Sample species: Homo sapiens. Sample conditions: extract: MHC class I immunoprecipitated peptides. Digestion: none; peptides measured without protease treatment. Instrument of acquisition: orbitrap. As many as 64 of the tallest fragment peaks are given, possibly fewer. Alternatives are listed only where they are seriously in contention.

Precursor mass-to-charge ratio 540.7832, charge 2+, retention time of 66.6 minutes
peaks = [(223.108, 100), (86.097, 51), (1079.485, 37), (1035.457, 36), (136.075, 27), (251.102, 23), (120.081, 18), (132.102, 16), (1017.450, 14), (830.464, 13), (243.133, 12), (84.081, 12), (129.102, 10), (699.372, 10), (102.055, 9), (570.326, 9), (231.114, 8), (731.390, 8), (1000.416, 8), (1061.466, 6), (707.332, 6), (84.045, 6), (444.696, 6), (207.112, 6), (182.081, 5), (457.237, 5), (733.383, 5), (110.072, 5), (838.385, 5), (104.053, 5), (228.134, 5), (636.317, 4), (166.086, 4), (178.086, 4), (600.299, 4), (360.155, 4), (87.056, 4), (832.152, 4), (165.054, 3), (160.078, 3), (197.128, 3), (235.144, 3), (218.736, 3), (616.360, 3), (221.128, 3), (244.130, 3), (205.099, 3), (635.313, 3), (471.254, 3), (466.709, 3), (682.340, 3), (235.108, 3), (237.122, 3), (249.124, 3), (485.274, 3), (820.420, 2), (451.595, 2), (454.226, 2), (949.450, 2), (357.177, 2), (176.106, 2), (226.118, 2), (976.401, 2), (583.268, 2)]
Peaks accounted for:
84.045	imm(E-H2O)
84.081	imm(K-NH3)
86.097	imm(L/I)
87.056	imm(N)
102.055	imm(E)
132.102	y1
136.075	imm(Y)
223.108	a2
228.134	internal-NL
243.133	y2-H2O
244.130	internal-DK
251.102	b2
357.177	internal-NLE
457.237	internal-VDKN
471.254	internal-DKNL
485.274	internal-KNLE
616.360	y5
707.332	b6
731.390	y6
820.420	b7
830.464	y7
949.450	b8
Likeliest peptide: SYVDKNLEL 0.99
Modified residues: none; Protein's organism: Homo sapiens; Residues the ladder does not order: S1-Y2, K5-N6